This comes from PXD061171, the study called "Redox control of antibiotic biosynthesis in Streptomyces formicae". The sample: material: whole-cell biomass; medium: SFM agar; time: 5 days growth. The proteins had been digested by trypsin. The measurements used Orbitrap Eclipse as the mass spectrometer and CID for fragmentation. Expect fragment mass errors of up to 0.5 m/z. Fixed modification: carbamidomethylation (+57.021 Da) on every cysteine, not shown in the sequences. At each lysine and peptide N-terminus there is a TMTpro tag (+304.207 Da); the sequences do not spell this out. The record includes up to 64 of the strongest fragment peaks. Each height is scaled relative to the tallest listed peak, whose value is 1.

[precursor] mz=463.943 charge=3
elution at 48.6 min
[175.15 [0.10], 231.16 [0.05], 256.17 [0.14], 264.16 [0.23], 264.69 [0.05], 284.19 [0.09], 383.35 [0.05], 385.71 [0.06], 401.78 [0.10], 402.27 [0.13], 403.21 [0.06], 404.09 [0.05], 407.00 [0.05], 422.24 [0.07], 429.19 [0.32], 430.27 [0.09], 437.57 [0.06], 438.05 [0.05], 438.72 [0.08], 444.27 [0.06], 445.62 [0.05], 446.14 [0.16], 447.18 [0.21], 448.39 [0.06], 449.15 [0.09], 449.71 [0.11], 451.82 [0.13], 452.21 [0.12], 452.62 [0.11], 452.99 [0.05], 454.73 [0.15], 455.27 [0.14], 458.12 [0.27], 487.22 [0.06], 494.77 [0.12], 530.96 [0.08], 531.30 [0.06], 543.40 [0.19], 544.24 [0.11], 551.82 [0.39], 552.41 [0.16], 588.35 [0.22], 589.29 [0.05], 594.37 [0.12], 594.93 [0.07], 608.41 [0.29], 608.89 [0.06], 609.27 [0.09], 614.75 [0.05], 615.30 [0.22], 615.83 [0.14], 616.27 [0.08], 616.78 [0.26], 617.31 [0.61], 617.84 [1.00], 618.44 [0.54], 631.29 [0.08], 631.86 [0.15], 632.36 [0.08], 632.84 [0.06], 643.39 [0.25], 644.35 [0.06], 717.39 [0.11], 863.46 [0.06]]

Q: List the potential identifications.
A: RVLEGENLR, 99%

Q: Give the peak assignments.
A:
175.15	y1
402.27	y3
531.30	y4
588.35	y5
717.39	y6
231.16	b1++
401.78	b4++
494.77	b6++
551.82	b7++
608.41	b8++
458.12	prec-H2O+++
589.29	y5 13C

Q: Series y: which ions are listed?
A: y1, y3, y4, y5 and y6.

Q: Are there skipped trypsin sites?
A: The chain stayed uncut after R1, which makes 1.